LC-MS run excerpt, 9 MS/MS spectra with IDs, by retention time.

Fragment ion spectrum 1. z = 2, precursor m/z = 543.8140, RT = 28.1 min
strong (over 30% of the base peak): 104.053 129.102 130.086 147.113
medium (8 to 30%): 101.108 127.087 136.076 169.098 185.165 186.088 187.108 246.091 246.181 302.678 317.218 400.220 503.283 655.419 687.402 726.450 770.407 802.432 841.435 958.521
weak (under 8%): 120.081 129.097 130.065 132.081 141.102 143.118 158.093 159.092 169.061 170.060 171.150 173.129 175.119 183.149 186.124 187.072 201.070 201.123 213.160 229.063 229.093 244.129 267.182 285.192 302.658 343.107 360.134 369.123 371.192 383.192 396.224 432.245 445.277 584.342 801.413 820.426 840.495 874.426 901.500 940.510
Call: KGVDALADAVK (confident)
Formula: C47H83N13O16
Monoisotopic mass: 1085.6081 Da
Cleavages seen: 9 of 10
Peak identities: 101.108 a1; 129.102 y1-H2O; 130.086 y1-NH3; 147.113 y1; 169.098 b2-NH3; 186.124 b2; 187.072 DA internal; 246.181 y2; 267.182 b3-H2O; 285.192 b3; 317.218 y3; 371.192 DALA internal; 383.192 b4-NH3; 400.220 b4; 432.245 y4; 503.283 y5; 584.342 b6; 687.402 y7; 770.407 b8; 802.432 y8; 841.435 b9; 901.500 y9; 940.510 b10; 958.521 y10

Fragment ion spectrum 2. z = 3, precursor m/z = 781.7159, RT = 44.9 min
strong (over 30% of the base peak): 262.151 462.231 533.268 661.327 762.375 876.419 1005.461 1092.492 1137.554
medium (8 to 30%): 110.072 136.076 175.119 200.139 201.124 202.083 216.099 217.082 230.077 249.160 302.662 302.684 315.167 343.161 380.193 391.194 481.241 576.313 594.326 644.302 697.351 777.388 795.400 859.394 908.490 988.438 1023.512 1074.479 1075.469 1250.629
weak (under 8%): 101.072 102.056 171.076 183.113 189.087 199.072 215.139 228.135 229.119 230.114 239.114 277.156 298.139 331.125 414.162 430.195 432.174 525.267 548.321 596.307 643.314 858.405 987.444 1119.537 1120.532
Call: LEHTISNLDNVVENTTTAESR (fairly confident)
Formula: C96H159N29O39
Monoisotopic mass: 2342.1350 Da
Cleavages seen: 11 of 20
Peak identities: 102.056 E immonium; 110.072 H immonium; 175.119 y1; 215.139 a2; 262.151 y2; 315.167 ISN internal; 343.161 NLD internal; 380.193 b3; 391.194 y3; 430.195 SNLD internal; 462.231 y4; 481.241 b4; 576.313 b5-H2O; 594.326 b5; 777.388 b7-H2O; 795.400 b7; 908.490 b8; 1023.512 b9; 1119.537 b10-H2O; 1120.532 b10-NH3; 1137.554 b10

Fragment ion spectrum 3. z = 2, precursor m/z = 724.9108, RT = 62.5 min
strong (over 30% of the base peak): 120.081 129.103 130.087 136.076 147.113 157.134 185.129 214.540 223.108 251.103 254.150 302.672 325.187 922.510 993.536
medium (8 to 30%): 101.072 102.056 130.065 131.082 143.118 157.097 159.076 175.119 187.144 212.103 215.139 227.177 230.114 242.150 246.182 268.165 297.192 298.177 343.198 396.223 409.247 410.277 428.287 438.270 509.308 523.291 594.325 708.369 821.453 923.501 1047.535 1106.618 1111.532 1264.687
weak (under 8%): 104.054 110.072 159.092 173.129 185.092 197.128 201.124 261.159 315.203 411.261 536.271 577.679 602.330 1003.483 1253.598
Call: LAGTLATLNANYVK (confident)
Formula: C65H109N17O20
Monoisotopic mass: 1447.8035 Da
Cleavages seen: 12 of 13
Peak identities: 129.103 y1-H2O; 130.087 y1-NH3; 131.082 GT-CO internal; 136.076 Y immonium; 147.113 y1; 157.134 a2; 159.076 GT internal; 185.129 b2; 187.144 TL-CO internal; 197.128 TL-H2O internal; 212.103 AGT-H2O internal; 215.139 TL internal; 230.114 AGT internal; 242.150 b3; 246.182 y2; 315.203 a4; 325.187 b4-H2O; 343.198 b4; 409.247 y3; 438.270 b5-H2O; 509.308 b6-H2O; 523.291 y4; 594.325 y5; 708.369 y6; 821.453 y7; 922.510 y8; 993.536 y9; 1106.618 y10; 1264.687 y12

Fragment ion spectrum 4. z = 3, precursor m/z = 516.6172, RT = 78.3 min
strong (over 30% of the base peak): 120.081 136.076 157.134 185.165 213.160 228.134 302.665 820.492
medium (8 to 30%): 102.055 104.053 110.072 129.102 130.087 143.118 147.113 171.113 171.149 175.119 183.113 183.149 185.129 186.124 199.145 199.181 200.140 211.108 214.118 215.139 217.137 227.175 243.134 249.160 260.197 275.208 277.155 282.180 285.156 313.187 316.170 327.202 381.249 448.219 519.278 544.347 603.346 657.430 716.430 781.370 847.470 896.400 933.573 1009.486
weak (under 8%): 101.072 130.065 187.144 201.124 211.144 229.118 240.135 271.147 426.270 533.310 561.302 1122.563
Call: LNVVILDFDDEKK (confident)
Formula: C70H114N16O23
Monoisotopic mass: 1546.8243 Da
Cleavages seen: 9 of 12
Peak identities: 102.055 E immonium; 120.081 F immonium; 129.102 y1-H2O; 130.087 y1-NH3; 147.113 y1; 200.140 a2; 211.108 b2-NH3; 228.134 b2; 275.208 y2; 313.187 NVV internal; 327.202 b3; 426.270 b4; 519.278 y4; 781.370 y6; 896.400 y7; 1009.486 y8; 1122.563 y9

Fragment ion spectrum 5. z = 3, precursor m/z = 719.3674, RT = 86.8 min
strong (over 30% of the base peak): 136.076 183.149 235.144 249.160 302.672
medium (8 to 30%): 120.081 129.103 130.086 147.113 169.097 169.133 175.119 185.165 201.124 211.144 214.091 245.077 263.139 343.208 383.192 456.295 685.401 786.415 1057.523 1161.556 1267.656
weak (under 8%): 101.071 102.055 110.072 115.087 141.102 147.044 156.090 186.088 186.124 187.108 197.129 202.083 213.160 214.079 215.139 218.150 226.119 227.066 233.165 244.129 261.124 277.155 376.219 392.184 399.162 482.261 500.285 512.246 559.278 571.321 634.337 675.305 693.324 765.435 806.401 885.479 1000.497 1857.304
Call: SNNTLYPVPLGDVNTDIPAR (fairly confident)
Formula: C94H150N26O32
Monoisotopic mass: 2155.0909 Da
Cleavages seen: 11 of 19
Peak identities: 136.076 Y immonium; 175.119 y1; 202.083 b2; 277.155 y5-H2O++; 343.208 y3; 383.192 PLGD internal; 399.162 b4-H2O; 456.295 y4; 482.261 PLGDV internal; 512.246 b5-H2O; 571.321 y5; 634.337 y12++; 675.305 b6-H2O; 693.324 b6; 786.415 y7; 885.479 y8; 1000.497 y9; 1057.523 y10; 1267.656 y12

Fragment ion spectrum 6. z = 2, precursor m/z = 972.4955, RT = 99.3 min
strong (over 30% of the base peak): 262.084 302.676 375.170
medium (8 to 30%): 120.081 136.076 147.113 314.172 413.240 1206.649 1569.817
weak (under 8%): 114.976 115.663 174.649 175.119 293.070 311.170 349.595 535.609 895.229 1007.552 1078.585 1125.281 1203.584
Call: M(ox)NIYTVGAATQGLANYLK (fairly confident)
Formula: C86H138N22O27S
Monoisotopic mass: 1942.9822 Da
Cleavages seen: 6 of 17
Peak identities: 136.076 Y immonium; 147.113 y1; 262.084 b2; 311.170 b3-CH4SO; 375.170 b3; 1007.552 y9; 1078.585 y10; 1206.649 y12; 1569.817 y15

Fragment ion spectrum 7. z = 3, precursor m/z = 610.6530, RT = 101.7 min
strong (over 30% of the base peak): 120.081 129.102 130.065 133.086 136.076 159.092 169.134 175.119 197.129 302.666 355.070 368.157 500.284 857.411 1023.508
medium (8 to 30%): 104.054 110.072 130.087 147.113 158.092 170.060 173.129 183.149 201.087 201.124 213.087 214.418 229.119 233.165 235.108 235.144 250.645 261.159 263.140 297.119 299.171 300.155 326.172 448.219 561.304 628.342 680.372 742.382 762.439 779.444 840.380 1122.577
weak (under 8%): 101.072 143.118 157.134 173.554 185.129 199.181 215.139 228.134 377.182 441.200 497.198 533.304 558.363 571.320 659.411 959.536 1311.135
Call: VYNALIDAIDNGAPLDR (confident)
Formula: C80H128N22O27
Monoisotopic mass: 1828.9319 Da
Cleavages seen: 10 of 16
Peak identities: 136.076 Y immonium; 158.092 y1-NH3; 175.119 y1; 235.144 a2; 250.645 y4++; 263.140 b2; 299.171 NAL internal; 300.155 IDA internal; 326.172 PLD internal; 377.182 b3; 448.219 b4; 500.284 y4; 533.304 a5; 561.304 b5; 571.320 y5; 628.342 y6; 742.382 y7; 840.380 y8-NH3; 857.411 y8

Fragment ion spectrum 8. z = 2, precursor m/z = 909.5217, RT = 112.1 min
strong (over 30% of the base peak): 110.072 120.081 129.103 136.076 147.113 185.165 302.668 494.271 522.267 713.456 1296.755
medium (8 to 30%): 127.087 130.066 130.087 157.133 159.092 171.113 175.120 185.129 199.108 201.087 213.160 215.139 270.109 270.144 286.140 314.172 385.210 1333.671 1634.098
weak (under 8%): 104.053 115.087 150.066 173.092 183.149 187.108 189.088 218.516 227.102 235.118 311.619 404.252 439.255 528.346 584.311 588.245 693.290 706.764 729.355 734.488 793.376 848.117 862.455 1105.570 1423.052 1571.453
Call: GIDVHPEIMIPLVGSLK (fairly confident)
Formula: C83H140N20O23S
Monoisotopic mass: 1817.0121 Da
Cleavages seen: 7 of 16
Peak identities: 104.053 M immonium; 110.072 H immonium; 129.103 y1-H2O; 130.087 y1-NH3; 147.113 y1; 171.113 b2; 286.140 b3; 385.210 b4; 404.252 y4; 494.271 a5; 522.267 b5; 584.311 PEIMI internal; 713.456 y7; 1105.570 b10; 1296.755 y12

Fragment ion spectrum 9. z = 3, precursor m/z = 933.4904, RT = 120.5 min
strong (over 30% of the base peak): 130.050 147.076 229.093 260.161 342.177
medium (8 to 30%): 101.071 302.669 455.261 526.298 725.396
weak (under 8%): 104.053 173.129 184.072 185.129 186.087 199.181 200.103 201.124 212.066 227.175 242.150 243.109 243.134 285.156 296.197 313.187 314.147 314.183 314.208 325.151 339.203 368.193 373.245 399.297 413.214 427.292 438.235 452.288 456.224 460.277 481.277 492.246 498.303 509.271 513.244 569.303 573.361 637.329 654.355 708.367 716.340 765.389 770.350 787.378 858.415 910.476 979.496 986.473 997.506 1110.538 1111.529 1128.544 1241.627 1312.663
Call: NNILAQAGQSMLAQANQSTQGVLSLLQ (confident)
Formula: C117H200N36O41S
Monoisotopic mass: 2797.4392 Da
Cleavages seen: 16 of 26
Peak identities: 101.071 Q immonium; 104.053 M immonium; 130.050 y1-NH3; 147.076 y1; 173.129 LS-CO internal; 185.129 LA internal; 186.087 GQ internal; 199.181 IL-CO internal; 200.103 AQ internal; 201.124 LS internal; 212.066 b2-NH3; 227.175 IL internal; 229.093 b2; 242.150 y2-H2O; 243.109 NQ internal; 243.134 y2-NH3; 260.161 y2; 285.156 QGV internal; 296.197 LSL-H2O internal; 313.187 LAQ internal; 314.147 QAN internal; 314.183 a3; 314.208 LSL internal; 325.151 b3-NH3; 342.177 b3; 373.245 y3; 427.292 LSLL internal; 438.235 b4-NH3; 455.261 b4; 460.277 y4; 498.303 a5; 509.271 b5-NH3; 526.298 b5; 573.361 y5; 637.329 b6-NH3; 654.355 b6; 708.367 b7-NH3; 725.396 b7; 765.389 b8-NH3; 910.476 b9; 979.496 b10-H2O; 997.506 b10; 1110.538 b11-H2O; 1111.529 b11-NH3; 1128.544 b11; 1241.627 b12; 1312.663 b13

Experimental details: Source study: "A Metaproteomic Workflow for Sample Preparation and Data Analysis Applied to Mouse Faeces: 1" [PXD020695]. Methodological study of metaproteomics on mouse faeces, assessing sample preparation (with or without low speed centrifugation to remove debris) and data analysis strategies such as metagenome-derived versus single-organism databases and one- versus two-step searches. Metaproteome results are compared with metagenome taxonomy and function. Sample conditions: organism: mouse gut metagenome; material: faeces. The proteins had been digested by trypsin. Instrument used: Q Exactive HF. Fragmentation used: HCD.